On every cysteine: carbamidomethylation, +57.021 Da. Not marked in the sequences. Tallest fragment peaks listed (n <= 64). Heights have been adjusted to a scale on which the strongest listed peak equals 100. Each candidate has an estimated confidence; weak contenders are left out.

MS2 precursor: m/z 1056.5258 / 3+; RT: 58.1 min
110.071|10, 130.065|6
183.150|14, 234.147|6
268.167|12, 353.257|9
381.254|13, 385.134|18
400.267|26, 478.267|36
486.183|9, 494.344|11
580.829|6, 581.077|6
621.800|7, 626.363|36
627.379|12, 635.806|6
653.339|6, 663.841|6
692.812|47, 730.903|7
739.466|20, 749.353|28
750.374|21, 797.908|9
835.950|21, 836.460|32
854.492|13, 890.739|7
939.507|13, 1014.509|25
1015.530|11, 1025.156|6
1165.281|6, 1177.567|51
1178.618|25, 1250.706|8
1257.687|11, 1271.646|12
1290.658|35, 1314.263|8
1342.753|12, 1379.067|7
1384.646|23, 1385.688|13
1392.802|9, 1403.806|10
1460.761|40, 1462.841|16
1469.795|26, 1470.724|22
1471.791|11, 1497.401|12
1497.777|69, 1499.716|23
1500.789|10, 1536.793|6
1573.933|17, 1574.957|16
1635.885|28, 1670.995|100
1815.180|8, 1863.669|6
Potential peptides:
1) SCHTGLGRSAGWNIPIGLLYCDLPEPRK, probability 90%
PTMs: only the fixed ones
Formula: C139H219N41O40S2
Calculated monoisotopic mass: 3166.5804 Da
Mass error: -7.8 ppm
Explained intensity: 37%
Bonds covered: 10 of 27
What each peak is: 400.267 y3, 626.363 y5, 1014.509 y8, 1177.567 y9, 1290.658 y10, 1460.761 y12, 835.950 y14^2, 385.134 b3, 486.183 b4, 692.812 b13^2, 749.353 b14^2, 1384.646 b25^2, 836.460 y7-H2O, 268.167 internal-PIG, 381.254 internal-IPIG, 110.071 imm(H)

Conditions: Origin (species): Homo sapiens. The digesting enzyme was trypsin. These are HCD spectra.